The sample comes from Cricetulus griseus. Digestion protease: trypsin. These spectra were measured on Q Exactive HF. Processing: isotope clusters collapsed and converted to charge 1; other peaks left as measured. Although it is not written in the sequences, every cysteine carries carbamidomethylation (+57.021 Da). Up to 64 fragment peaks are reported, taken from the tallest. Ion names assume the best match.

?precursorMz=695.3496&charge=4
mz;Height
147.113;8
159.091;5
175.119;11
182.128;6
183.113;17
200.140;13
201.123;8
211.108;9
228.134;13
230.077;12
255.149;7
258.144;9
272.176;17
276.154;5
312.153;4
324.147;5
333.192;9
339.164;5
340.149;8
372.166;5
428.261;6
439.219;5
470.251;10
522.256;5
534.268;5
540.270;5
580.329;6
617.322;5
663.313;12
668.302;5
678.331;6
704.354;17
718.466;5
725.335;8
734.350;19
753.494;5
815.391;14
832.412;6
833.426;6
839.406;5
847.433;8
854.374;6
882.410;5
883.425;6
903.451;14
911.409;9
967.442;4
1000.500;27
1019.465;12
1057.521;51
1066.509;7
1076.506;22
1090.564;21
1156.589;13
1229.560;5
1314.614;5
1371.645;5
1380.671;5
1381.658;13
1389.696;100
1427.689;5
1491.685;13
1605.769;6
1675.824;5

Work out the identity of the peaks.
- y1 +K, 147.113
- y2 +W, 333.192
- y3 +H, 470.251
- y4 +F, 617.322
- y5 +S, 704.354
- y6 +Q, 832.412
- y7 +A, 903.451
- y8 +P, 1000.500
- y9 +G, 1057.521
- y10 +V, 1156.589
- b2 +QV, 228.134
- b12, 1381.658
- y6-NH3, 815.391
- b2-NH3, 211.108
- b3-H2O, 339.164
- b3-NH3, 340.149
- b4-NH3, 439.219
- b5-NH3, 540.270
- b14-NH3, 1605.769
- a2, 200.140
- parent++, 1389.696
- internal SFH, 372.166
- imm. W, 159.091

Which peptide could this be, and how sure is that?
1. QVEVTVHKGDQCQLVGPAQSFHWK (confident)

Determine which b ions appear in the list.
b2 and b12.

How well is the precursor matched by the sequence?
Error -0.5 ppm vs. calculated m/z 695.3500.

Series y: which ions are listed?
y1, y2, y3, y4, y5, y6, y7, y8, y9 and y10.

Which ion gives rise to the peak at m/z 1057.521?
The ion y9 gives the peak at m/z 1057.521; it corresponds to the last 9 residues (GPAQSFHWK), charge 1+.